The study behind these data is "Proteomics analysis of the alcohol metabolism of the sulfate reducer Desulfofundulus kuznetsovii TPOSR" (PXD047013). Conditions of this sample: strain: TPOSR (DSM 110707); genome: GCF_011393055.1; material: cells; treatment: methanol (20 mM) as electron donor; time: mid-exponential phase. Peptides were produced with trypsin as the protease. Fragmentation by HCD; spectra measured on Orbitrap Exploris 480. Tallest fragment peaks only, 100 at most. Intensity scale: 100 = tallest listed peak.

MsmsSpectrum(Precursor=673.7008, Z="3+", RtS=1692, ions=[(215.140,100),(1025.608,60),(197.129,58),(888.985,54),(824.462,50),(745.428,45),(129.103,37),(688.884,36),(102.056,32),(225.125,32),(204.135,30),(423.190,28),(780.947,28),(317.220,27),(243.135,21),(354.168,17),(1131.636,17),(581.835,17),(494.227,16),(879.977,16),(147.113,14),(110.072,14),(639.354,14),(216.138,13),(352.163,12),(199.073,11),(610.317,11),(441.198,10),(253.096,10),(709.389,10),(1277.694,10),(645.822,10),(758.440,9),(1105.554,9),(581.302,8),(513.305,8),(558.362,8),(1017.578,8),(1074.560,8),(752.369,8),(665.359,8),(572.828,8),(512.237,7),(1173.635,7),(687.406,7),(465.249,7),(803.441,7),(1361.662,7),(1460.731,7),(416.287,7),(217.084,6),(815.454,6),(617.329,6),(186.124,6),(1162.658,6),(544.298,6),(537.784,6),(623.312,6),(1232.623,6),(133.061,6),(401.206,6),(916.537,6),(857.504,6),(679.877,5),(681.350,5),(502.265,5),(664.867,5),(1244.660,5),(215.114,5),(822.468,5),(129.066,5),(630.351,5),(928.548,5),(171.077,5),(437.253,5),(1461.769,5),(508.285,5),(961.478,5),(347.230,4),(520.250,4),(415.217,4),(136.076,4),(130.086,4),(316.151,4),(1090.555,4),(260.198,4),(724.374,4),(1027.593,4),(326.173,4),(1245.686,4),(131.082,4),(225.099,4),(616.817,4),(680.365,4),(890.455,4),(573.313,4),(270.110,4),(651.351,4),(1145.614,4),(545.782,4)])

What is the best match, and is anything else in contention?
EIESALVDHPAVAEAAVIGK, 0.99

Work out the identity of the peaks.
ion	m/z
a1+	102.056
Imm-H	110.072
y1-H2O+	129.103
y1-NH3+	130.086
y1+	147.113
y2-H2O+	186.124
ES-H2O internal	199.073
y2+	204.135
a2+	215.140
ES internal	217.084
DH-CO internal	225.099
b2-H2O+	225.125
b2+	243.135
DH internal	253.096
y3+	317.220
VDH internal	352.163
b3-H2O+	354.168
IESA internal	401.206
y4+	416.287
b4-H2O+	441.198
LVDH internal	465.249
b5-H2O+	512.237
y11++	513.305
y6+	558.362
y12-H2O++	572.828
y12-NH3++	573.313
y12++	581.835
y13-H2O++	630.351
y13++	639.354
y14-H2O++	679.877
y14-NH3++	680.365
y7+	687.406
y14++	688.884
y15++	745.428
y8+	758.440
y16++	780.947
y17-H2O++	815.454
y17++	824.462
y9+	857.504
y18-H2O++	879.977
y18++	888.985
y10+	928.548
y11+	1025.608
y12+	1162.658
y13+	1277.694

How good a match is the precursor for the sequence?
From the calculated m/z, 673.6967, an error of +6.0 ppm follows.

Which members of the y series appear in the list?
y1, y2, y3, y4, y6, y7, y8, y9, y10, y11, y12, y13, y14, y15, y16, y17 and y18.

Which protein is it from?
Acetyl-coenzyme A synthetase (acsA, A0A1M6ANU2, Desulfofundulus thermosubterraneus), residues 534 to 553.